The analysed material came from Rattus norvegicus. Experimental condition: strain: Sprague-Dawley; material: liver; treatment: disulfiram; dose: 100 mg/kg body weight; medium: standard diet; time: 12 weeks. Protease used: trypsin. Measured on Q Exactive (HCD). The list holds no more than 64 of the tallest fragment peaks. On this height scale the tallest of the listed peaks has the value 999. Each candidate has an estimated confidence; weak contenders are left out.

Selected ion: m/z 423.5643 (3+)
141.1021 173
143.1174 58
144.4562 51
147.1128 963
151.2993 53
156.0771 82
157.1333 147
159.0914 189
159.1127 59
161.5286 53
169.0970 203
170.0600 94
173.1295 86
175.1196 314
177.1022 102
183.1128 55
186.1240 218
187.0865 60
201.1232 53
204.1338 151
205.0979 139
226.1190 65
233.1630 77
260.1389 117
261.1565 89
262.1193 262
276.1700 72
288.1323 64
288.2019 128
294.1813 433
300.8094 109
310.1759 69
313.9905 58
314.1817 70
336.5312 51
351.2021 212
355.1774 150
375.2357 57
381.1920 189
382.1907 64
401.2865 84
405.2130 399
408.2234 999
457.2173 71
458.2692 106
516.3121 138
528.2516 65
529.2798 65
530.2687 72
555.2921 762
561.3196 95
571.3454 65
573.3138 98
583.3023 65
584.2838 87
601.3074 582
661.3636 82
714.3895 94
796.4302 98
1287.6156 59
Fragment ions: 147.1128: y1, 294.1813: y2, 351.2021: y3, 408.2234: y4, 555.2921: y5, 796.4302: y8, 288.1323: b2, 530.2687: b4, 601.3074: b5, 714.3895: b6, 276.1700: y2-H2O, 583.3023: b5-H2O, 584.2838: b5-NH3, 260.1389: a2, 573.3138: a5, 177.1022: int. FG-CO, 205.0979: int. FG, 262.1193: int. FGG, 314.1817: int. K(cam)GA, 159.0914: imm(W)
Top hit: TWK(cam)GAIFGGFK, probability 0.60; or (cam)-TWKGAIFGGFK, probability 0.25
These differ only in where the modification sits.
Neutral mass: 1267.671 Da